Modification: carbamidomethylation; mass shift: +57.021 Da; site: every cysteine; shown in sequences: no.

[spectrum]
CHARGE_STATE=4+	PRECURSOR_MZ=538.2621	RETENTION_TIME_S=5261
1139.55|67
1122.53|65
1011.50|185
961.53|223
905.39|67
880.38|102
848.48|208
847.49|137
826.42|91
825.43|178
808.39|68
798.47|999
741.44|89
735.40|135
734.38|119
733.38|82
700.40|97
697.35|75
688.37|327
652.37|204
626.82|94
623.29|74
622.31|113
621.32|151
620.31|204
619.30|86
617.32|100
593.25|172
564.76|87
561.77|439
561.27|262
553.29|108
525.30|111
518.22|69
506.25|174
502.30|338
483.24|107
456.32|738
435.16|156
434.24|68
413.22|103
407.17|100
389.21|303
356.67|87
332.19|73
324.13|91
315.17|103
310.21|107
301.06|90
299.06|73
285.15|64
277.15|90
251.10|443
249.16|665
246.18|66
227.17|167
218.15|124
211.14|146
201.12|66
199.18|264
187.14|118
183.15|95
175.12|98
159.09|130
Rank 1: DYKEGFGTLQGEHWLGNAK
Probability: 0.99
Lower-ranked matches: none in contention
Modified residues: none; Precursor mass error: -1.7 ppm; Matched intensity: 33%; Bond coverage: 9 of 18; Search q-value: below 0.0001
Annotated peaks: 159.09: W immonium; 201.12: y2-NH3; 218.15: y2; 251.10: a2; 285.15: internal LGN; 315.17: y3-NH3; 324.13: internal GEH; 332.19: y3; 389.21: y4; 413.22: y7++; 502.30: y5; 506.25: y9++; 518.22: b4-H2O; 561.27: b10-H2O++; 593.25: b5; 626.82: y11++; 688.37: y6; 697.35: y13-NH3++; 825.43: y7; 880.38: b8-H2O; 1011.50: y9; 1139.55: b10
Probable second peptide in the scan: LYGGLDPLVK, 2+, precursor 537.81. Ions: 246.18: y2; 277.15: b2; 456.32: y4; 741.44: y7; 798.47: y8; 961.53: y9

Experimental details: This one is from Mytilus edulis. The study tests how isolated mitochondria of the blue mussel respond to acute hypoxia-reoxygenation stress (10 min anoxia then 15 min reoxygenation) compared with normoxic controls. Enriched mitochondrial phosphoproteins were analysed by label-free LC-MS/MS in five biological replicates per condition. Recorded for this sample: material: digestive gland mitochondria; extract: phosphoprotein enrichment; treatment: hypoxia-reoxygenation (10 min anoxia, 15 min reoxygenation). Proteins were proteolysed with trypsin. Mass spectrometer used: Q Exactive.